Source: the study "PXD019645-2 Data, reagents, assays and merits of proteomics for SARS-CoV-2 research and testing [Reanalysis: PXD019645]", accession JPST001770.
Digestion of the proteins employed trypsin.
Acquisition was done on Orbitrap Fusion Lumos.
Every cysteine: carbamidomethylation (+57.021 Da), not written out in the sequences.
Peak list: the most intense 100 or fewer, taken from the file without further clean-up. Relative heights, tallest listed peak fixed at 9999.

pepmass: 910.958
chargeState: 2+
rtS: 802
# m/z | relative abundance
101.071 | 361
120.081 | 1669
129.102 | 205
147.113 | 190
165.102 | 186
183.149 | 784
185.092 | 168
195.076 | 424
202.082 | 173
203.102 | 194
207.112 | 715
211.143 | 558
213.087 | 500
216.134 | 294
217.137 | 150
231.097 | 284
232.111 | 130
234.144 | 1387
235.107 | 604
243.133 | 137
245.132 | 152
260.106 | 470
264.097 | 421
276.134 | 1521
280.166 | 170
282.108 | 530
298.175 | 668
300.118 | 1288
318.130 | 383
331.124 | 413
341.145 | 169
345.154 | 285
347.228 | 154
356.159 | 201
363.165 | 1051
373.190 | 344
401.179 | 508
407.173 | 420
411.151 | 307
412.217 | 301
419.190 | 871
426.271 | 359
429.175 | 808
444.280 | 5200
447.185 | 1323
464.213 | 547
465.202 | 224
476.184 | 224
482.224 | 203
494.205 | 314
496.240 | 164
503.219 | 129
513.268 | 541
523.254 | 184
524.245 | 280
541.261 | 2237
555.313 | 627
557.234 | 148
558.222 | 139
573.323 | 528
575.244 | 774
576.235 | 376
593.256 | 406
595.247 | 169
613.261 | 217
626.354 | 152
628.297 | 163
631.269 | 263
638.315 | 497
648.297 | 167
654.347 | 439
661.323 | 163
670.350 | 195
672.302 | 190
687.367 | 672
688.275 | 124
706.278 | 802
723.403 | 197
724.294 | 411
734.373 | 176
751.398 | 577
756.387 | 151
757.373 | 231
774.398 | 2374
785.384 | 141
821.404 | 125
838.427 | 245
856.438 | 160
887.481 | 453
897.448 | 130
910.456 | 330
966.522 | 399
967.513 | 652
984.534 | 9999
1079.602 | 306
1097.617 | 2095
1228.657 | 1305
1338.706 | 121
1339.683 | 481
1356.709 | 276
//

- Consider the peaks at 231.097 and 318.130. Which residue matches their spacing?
  Observed 87.033, residue mass 87.032, matched to serine (S).

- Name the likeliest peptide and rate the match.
  * ETSFQMLPISNEPISK, 0.99

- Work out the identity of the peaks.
  101.071  Imm-Q
120.081  Imm-F
129.102  y1-H2O
147.113  y1
183.149  int LP-CO
202.082  int SN
203.102  a2
207.112  int SF-CO
211.143  int LP
213.087  b2-H2O
216.134  y2-H2O
217.137  int ML-CO
231.097  b2
232.111  int QM-CO
234.144  y2
235.107  int SF
245.132  int ML
260.106  int QM
276.134  int FQ
280.166  int PIS-H2O
298.175  int PIS
300.118  b3-H2O
318.130  b3
331.124  int SNE
341.145  int NEP
345.154  int SFQ-H2O
347.228  y3
363.165  int SFQ
373.190  int QML
407.173  int FQM
412.217  int PISN
426.271  y4-H2O
444.280  y4
447.185  b4-H2O
464.213  int TSFQ
494.205  int SFQM
541.261  int PISNE
555.313  y5-H2O
573.323  y5
575.244  b5-H2O
593.256  b5
638.315  int PISNEP
687.367  y6
724.294  b6
756.387  y7-H2O
757.373  y7-NH3
774.398  y7
887.481  y8
966.522  y9-H2O
967.513  y9-NH3
984.534  y9
1079.602  y10-H2O
1097.617  y10
1228.657  y11
1338.706  y12-H2O
1339.683  y12-NH3
1356.709  y12

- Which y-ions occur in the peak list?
  y1, y2, y3, y4, y5, y6, y7, y8, y9, y10, y11 and y12.

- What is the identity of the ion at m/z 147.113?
  That's y1 at m/z 147.113, in other words the last residue (K), charge 1+.

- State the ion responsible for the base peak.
  m/z 984.534 is labelled y9, which refers to the last 9 residues (PISNEPISK), charge 1+.